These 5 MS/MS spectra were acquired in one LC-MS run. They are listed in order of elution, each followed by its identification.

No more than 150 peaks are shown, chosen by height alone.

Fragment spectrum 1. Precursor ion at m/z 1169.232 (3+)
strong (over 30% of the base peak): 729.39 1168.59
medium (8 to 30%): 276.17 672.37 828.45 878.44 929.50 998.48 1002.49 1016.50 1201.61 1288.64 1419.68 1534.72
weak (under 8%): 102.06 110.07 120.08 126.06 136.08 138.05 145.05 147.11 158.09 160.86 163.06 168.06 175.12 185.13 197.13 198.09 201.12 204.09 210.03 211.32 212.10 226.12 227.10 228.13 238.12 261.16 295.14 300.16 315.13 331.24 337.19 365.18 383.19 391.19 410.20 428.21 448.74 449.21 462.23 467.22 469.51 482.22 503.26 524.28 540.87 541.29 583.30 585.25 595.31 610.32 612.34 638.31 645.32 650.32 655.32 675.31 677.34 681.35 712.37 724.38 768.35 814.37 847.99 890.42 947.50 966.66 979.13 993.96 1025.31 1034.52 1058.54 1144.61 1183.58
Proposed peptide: QGELLASFTSPGGPGTPESGVDMSGSQTVGPLADTR at M+2
Assignment confidence: almost certain
Other possibilities: nothing close
Annotated peaks:
175.12 y(1)
276.17 y(2)
391.19 y(3)
462.23 y(4)
672.37 y(6)
729.39 y(7)
828.45 y(8)
929.50 y(9)
1144.61 y(11)
1201.61 y(12)
1288.64 y(13)
1419.68 y(14)
1534.72 y(15)
1002.49 y(20)²⁺
315.13 b(3)
428.21 b(4)
612.34 b(6)
947.50 b(9)
1034.52 b(10)
712.37 y(7)-NH3
993.96 y(20)-NH3²⁺
410.20 b(4)-H2O
524.28 b(5)-NH3
595.31 b(6)-NH3
681.35 b(7)-H2O
1016.50 b(10)-H2O
158.09 a(2)
185.13 internal LA
201.12 internal TV
212.10 internal PGG
227.10 internal PE
300.16 internal GEL
102.06 Imm-E
120.08 Imm-F

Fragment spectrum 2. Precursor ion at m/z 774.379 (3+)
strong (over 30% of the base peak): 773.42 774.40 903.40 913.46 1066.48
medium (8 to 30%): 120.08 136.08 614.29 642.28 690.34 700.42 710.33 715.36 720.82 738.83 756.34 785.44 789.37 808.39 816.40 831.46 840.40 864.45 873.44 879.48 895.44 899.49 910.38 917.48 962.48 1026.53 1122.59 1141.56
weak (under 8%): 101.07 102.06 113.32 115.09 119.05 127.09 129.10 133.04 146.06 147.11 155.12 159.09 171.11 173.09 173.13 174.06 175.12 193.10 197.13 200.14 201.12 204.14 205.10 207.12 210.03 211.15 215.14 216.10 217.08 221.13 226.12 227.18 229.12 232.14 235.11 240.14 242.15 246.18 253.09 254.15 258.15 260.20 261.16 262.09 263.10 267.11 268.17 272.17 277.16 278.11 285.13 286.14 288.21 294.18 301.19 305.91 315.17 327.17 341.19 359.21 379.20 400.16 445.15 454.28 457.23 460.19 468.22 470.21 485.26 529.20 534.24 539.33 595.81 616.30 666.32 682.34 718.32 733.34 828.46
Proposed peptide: FHDELFNYIDLPTTC[+57.0215]IHGK at M+1
Assignment confidence: almost certain
Other possibilities: nothing close
Annotated peaks:
147.11 y(1)
204.14 y(2)
341.19 y(3)
454.28 y(4)
715.36 y(6)
816.40 y(7)
913.46 y(8)
457.23 y(8)²⁺
1026.53 y(9)
1141.56 y(10)
285.13 b(2)
400.16 b(3)
529.20 b(4)
642.28 b(5)
789.37 b(6)
903.40 b(7)
1066.48 b(8)
129.10 y(1)-H2O
895.44 y(8)-H2O
614.29 a(5)
201.12 internal ID-CO
211.15 internal LP
229.12 internal ID
253.09 internal HD
261.16 internal LF
277.16 internal YI
278.11 internal NY
460.19 internal PTTC[+57.0215]
710.33 internal PTTC[+57.0215]IH
102.06 Imm-E
120.08 Imm-F
133.04 Imm-C(cam)
136.08 Imm-Y

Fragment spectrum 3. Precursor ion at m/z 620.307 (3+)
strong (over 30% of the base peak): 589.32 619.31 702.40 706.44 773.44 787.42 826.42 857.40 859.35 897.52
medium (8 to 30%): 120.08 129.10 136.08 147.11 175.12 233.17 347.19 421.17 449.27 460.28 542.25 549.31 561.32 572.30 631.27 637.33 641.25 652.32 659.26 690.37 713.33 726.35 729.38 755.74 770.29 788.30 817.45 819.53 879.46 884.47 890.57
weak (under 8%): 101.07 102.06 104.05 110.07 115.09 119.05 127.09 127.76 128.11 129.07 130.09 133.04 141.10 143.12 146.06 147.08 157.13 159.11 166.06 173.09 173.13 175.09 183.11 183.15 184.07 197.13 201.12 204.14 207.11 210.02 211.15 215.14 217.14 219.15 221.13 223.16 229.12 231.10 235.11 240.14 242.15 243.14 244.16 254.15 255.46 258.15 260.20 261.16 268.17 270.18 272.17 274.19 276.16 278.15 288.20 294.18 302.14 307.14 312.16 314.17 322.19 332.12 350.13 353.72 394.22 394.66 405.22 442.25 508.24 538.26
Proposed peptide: VSVDSFEAVQALELAEK plus an aluminium ion in place of three protons (+23.958 Da), site not determined
Assignment confidence: highly likely
Other possibilities: nothing close
Annotated peaks:
147.11 y(1)
276.16 y(2)
347.19 y(3)
460.28 y(4)
589.32 y(5)
702.40 y(6)
773.44 y(7)
659.26 b(6)
788.30 b(7)
859.35 b(8)
129.10 y(1)-H2O
130.09 y(1)-NH3
258.15 y(2)-H2O
572.30 y(5)-NH3
884.47 y(8)-NH3
442.25 y(8)-H2O²⁺
268.17 b(3)-H2O
641.25 b(6)-H2O
770.29 b(7)-H2O
159.11 a(2)
631.27 a(6)
314.17 internal ALE
101.07 Imm-Q
102.06 Imm-E
120.08 Imm-F

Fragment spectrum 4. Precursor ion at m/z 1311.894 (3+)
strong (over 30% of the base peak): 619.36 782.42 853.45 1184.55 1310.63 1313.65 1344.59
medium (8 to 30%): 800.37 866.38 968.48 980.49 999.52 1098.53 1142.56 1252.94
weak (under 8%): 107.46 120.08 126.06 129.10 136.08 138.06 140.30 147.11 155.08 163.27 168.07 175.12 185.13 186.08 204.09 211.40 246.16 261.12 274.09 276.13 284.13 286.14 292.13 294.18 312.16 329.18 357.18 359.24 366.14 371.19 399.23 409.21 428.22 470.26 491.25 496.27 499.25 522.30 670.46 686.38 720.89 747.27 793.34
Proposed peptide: AEGNQSC[+57.0215]SGGEMNDAFQYVLDSGGIC[+57.0215]SEDAYPYLAR at M+2
Assignment confidence: highly likely
Other possibilities: nothing close
Annotated peaks:
175.12 y(1)
246.16 y(2)
359.24 y(3)
522.30 y(4)
619.36 y(5)
782.42 y(6)
853.45 y(7)
968.48 y(8)
1184.55 y(10)
1344.59 y(11)
747.27 b(7)
185.13 internal LA
261.12 internal YP
276.13 internal FQ
292.13 internal QY
491.25 internal YVLD
120.08 Imm-F
136.08 Imm-Y

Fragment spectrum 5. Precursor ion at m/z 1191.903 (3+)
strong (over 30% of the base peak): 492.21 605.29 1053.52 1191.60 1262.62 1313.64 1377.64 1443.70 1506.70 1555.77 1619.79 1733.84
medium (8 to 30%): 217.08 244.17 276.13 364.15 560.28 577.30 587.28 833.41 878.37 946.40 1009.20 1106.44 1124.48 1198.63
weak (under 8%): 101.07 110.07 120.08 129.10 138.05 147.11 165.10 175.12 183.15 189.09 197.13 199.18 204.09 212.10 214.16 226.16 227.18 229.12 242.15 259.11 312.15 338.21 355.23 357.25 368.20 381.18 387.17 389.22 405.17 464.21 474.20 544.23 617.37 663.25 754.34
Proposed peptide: SEFQLIDLSDDGFC[+57.0215]TLLLEN[+0.9840]GETKDDLM[+15.9949]LPK
Assignment confidence: highly likely
Other possibilities: nothing close
Annotated peaks:
147.11 y(1)
244.17 y(2)
357.25 y(3)
617.37 y(5)
1262.62 y(11)
1377.64 y(12)
1506.70 y(13)
1619.79 y(14)
217.08 b(2)
364.15 b(3)
492.21 b(4)
605.29 b(5)
833.41 b(7)
129.10 y(1)-H2O
226.16 y(2)-H2O
1198.63 y(11)-CH4SO
474.20 b(4)-H2O
587.28 b(5)-H2O
189.09 a(2)
577.30 a(5)
199.18 internal LI-CO
214.16 internal QL-CO
227.18 internal LI
229.12 internal ID
242.15 internal QL
276.13 internal FQ
355.23 internal QLI
389.22 internal FQL
101.07 Imm-Q
120.08 Imm-F

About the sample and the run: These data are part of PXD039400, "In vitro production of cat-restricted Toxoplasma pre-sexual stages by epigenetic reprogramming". Organisms in this study: Homo sapiens and Toxoplasma gondii RH. The study tests whether the transcription factors AP2XII-1 and AP2XI-2 repress merozoite genes in Toxoplasma tachyzoites. Human fibroblasts were infected with an RH strain in which both factors carry auxin-inducible degrons. The cells were treated with indole-3-acetic acid for 24, 32 or 48 h or mock-treated, and whole-proteome changes were measured in three biological replicates per condition. The peptides come from proteins digested with trypsin. Instrument: Q Exactive HF.